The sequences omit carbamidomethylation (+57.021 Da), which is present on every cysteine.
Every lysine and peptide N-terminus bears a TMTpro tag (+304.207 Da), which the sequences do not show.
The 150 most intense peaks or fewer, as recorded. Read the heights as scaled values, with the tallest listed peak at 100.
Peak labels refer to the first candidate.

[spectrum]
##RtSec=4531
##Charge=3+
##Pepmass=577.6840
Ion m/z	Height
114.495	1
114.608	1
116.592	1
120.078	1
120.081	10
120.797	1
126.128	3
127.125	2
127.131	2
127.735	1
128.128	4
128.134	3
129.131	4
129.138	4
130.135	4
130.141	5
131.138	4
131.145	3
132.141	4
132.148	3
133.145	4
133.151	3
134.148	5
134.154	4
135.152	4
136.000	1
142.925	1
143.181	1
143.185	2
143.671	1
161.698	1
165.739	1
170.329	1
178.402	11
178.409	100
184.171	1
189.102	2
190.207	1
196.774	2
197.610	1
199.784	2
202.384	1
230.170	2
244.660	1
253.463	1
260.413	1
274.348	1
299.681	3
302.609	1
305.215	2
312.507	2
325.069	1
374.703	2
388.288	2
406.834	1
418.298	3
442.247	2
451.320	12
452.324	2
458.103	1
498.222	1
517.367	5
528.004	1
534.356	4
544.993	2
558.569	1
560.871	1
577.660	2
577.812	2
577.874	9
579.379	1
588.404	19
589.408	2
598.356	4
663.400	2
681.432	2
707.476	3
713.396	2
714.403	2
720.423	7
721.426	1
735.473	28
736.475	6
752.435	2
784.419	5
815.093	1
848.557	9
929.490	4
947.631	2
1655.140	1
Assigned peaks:
- y1, 451.32
- y2, 598.36
- y2(2+), 299.68
- y4, 784.42
- y5(2+), 442.25
- b1, 418.30
- b2, 517.37
- b3, 588.40
- b4, 735.47
- b5, 848.56
- b6, 947.63
- y2-CH4SO, 534.36
- y3-CH4SO, 663.40
- y4-CH4SO, 720.42
- a4, 707.48
- imm F, 120.08
- cleaved tag, 305.22
- reporter ion, 126.13
- reporter ion, 127.13
- reporter ion, 127.13
- reporter ion, 128.13
- reporter ion, 128.13
- reporter ion, 129.13
- reporter ion, 129.14
- reporter ion, 130.14
- reporter ion, 130.14
- reporter ion, 131.14
- reporter ion, 131.15
- reporter ion, 132.14
- reporter ion, 132.15
- reporter ion, 133.15
- reporter ion, 133.15
- reporter ion, 134.15
- reporter ion, 134.15
- reporter ion, 135.15
- y1 isotope, 452.32
- b3 isotope, 589.41
- y4-CH4SO isotope, 721.43
- b4 isotope, 736.48
Best hit: LVAFIVGEM(ox)K - 0.99
Monoisotopic mass: 1730.0298 Da
Mass error: +0.2 ppm
Matched intensity: 51%
Bonds covered: 8 of 9
Protein match: Leucyl-cystinyl aminopeptidase (LNPEP, Q9UIQ6)
Neutral mass: 1730.030 Da
Peptide ends: one end was not made by the enzyme
Order taken from the database: G7-E8

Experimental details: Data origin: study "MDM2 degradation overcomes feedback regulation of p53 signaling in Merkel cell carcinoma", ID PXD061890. The biological source of the sample is Homo sapiens. Enzyme: trypsin. MS/MS on Orbitrap Fusion Lumos, fragmentation by HCD.